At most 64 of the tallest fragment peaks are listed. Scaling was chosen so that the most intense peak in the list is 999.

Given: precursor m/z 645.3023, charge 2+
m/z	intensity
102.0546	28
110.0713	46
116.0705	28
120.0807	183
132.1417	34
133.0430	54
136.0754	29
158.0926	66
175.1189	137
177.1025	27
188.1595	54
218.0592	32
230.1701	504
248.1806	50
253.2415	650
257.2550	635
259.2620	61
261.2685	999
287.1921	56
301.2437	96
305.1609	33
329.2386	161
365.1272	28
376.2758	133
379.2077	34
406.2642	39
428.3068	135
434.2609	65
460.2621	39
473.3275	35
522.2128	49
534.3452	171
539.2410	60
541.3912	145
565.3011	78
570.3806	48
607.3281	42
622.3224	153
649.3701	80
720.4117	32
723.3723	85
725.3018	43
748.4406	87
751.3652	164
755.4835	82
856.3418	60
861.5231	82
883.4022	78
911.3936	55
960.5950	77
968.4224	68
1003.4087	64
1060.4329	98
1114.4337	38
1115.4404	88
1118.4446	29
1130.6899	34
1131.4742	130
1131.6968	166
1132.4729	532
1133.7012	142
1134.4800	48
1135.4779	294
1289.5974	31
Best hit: [+229.1629]-GFMGEC[+57.0215]GFR
Est. probability: 99%
Modifications: a TMT 6/10/11-plex tag on the N-terminus and carbamidomethylation on C6 | Precursor mass error: +0.4 ppm | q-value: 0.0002 | From protein: alanine transaminase (MGAL_10B047857, A0A8B6EIW3) | Organism: Mytilus galloprovincialis | Neutral mass: 1288.590 Da | Order not fixed by the main ion series: none
Peak assignments: 102.0546 is E immonium | 120.0807 is F immonium | 133.0430 is C(cam) immonium | 158.0926 is y1-17 | 175.1189 is y1 | 230.1701 is whole tag | 287.1921 is b1 | 305.1609 is y2-17 | 379.2077 is y3 | 406.2642 is a2 | 434.2609 is b2 | 522.2128 is y4-17 | 539.2410 is y4 | 565.3011 is b3 | 622.3224 is b4 | 723.3723 is a5 | 725.3018 is y6 | 751.3652 is b5 | 856.3418 is y7 | 883.4022 is a6 | 911.3936 is b6 | 968.4224 is b7 | 1003.4087 is y8 | 1289.5974 is p
Apparently also in the isolation window: [+229.1629]-VVLVDGTK[+229.1629] (2+, m/z 644.92): 376.2758 is y1 | 428.3068 is b2 | 534.3452 is y3 | 541.3912 is b3 | 649.3701 is y4 | 748.4406 is y5 | 755.4835 is b5 | 861.5231 is y6 | 960.5950 is y7

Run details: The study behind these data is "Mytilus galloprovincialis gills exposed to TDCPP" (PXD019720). Species of origin: Mytilus galloprovincialis. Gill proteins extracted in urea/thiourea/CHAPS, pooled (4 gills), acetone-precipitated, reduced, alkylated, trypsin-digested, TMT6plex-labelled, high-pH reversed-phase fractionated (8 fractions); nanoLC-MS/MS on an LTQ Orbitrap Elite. Sample conditions: run type: fraction series; material: gills; mixed conditions: control, solvent control (acetone) and TDCPP 10 µg/L at 7 and 28 days; extract: high pH reversed-phase peptide fraction; fraction: fraction 6. Enzyme used for proteolysis: trypsin. What were the spectra measured on? LTQ Orbitrap Elite.